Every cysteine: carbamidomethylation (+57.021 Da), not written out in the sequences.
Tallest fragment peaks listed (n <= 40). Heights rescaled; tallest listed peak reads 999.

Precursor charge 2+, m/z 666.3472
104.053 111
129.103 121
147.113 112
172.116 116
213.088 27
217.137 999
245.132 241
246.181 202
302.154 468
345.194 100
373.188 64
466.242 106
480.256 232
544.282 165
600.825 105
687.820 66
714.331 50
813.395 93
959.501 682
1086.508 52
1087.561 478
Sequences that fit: {"MIGAPEKETEVK": 0.99}
Formula: C57H98N14O20S
Calculated monoisotopic mass: 1330.6803 Da
Precursor mass error: -0.3 ppm
Matched intensity: 91%
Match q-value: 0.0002
From protein: Azurin (PP_4870, Q88DF5)
Protein's organism: Pseudomonas putida
Precursor neutral mass: 1330.680 Da
Residues whose order the peaks leave open: P5-E10
Assigned peaks: 104.053 immonium M, 129.103 y1-18, 147.113 y1, 217.137 a2, 245.132 b2, 246.181 y2, 302.154 b3, 345.194 a4, 373.188 b4, 480.256 y8^2+, 544.282 y10^2+, 600.825 y11^2+, 714.331 internal-PEKETE, 959.501 y8, 1086.508 b10, 1087.561 y10

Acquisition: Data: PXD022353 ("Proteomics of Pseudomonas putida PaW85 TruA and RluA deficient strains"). Sample organism: Pseudomonas putida KT2440. The sample: strain: PaW85 (KT2440 isogenic); material: whole cells; genotype: wild type; medium: M9 glucose + casamino acids; time: mid-log phase. The sample was digested using trypsin. The spectra were recorded on LTQ Orbitrap XL.